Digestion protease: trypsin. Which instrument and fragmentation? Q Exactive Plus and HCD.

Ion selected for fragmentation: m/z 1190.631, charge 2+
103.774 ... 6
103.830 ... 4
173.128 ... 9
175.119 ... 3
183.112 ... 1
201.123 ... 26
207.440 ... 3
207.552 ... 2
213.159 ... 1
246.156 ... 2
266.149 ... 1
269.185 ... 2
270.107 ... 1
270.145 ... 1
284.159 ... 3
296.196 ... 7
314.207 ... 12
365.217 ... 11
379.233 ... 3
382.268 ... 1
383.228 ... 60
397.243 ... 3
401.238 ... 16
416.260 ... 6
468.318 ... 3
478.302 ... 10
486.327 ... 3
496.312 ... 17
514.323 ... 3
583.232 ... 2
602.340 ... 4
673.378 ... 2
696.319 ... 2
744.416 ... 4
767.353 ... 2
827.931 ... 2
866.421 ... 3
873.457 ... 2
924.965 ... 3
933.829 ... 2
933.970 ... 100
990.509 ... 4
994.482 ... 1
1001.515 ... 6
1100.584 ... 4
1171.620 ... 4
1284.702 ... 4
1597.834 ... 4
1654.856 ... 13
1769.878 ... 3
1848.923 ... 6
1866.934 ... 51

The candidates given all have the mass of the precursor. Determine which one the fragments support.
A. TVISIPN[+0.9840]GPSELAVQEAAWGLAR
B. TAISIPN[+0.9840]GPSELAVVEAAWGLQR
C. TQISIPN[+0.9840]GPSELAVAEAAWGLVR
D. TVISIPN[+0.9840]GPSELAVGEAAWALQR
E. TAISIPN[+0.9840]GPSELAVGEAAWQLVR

Answer: A
Per candidate, the matched b and y ions number 22 for A, 2 for B, 1 for C, 19 for D and 1 for E.

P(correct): 99%
Interpreted peaks: a2 = 173.128, y1 = 175.119, b2-H2O = 183.112, b2 = 201.123, internal VI = 213.159, y2 = 246.156, internal PN[+0.9840]G = 270.107, b3-H2O = 296.196, b3 = 314.207, b4-H2O = 383.228, b4 = 401.238, y4 = 416.260, a5 = 486.327, b5-H2O = 496.312, b5 = 514.323, internal PN[+0.9840]GPSE = 583.232, y5 = 602.340, y6 = 673.378, y7 = 744.416, y16(2+) = 827.931, y8 = 873.457, y18-H2O(2+) = 924.965, y18(2+) = 933.970, y19(2+) = 990.509, y9 = 1001.515, y10 = 1100.584, y11 = 1171.620, y12 = 1284.702, y15 = 1597.834, y16 = 1654.856, y17 = 1769.878, y18-H2O = 1848.923, y18 = 1866.934